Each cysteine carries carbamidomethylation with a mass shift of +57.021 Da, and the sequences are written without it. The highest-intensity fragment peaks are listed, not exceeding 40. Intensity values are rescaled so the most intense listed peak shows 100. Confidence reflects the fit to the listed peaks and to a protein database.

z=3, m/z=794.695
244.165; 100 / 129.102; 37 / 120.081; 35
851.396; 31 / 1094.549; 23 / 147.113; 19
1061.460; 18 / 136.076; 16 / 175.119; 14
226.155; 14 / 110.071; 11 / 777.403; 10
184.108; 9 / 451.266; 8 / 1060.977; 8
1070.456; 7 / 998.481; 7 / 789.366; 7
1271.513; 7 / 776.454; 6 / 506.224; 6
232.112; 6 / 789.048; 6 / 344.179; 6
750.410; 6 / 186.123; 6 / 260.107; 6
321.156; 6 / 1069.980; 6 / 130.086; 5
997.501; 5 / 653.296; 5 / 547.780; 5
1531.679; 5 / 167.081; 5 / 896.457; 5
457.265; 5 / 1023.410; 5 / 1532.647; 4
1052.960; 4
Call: QMYGKGEMDTFPTFKFDDPK (90%)
Mods: none | Calculated mass: 2381.0708 Da | Cleavages seen: 6 of 19 | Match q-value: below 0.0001 | Measured neutral mass: 2381.063 Da
Identified fragments:
244.165; 100 "y2" / 129.102; 37 "y1-H2O" / 120.081; 35 "immonium F"
851.396; 31 "?" / 1094.549; 23 "y9" / 147.113; 19 "y1"
1061.460; 18 "b18-NH3++" / 136.076; 16 "immonium Y" / 175.119; 14 "?"
226.155; 14 "y2-H2O" / 110.071; 11 "?" / 777.403; 10 "?"
184.108; 9 "?" / 451.266; 8 "?" / 1060.977; 8 "?"
1070.456; 7 "?" / 998.481; 7 "?" / 789.366; 7 "?"
1271.513; 7 "b11-NH3" / 776.454; 6 "?" / 506.224; 6 "int KFDD"
232.112; 6 "a2" / 789.048; 6 "?" / 344.179; 6 "?"
750.410; 6 "?" / 186.123; 6 "int GK" / 260.107; 6 "b2"
321.156; 6 "?" / 1069.980; 6 "?" / 130.086; 5 "y1-NH3"
997.501; 5 "y8" / 653.296; 5 "?" / 547.780; 5 "y9++"
1531.679; 5 "?" / 167.081; 5 "?" / 896.457; 5 "y7"
457.265; 5 "?" / 1023.410; 5 "?" / 1532.647; 4 "?"
1052.960; 4 "?"

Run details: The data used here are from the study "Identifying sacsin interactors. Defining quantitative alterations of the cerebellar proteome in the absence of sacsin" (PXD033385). The study's record names Homo sapiens and Mus musculus. Sample conditions: strain: C57BL/6; material: cerebellum; genotype: wild type; extract: whole tissue lysate (8 M urea); method: Orbitrap Exploris 480. Enzymatic digestion was performed using trypsin. Fragmented using HCD.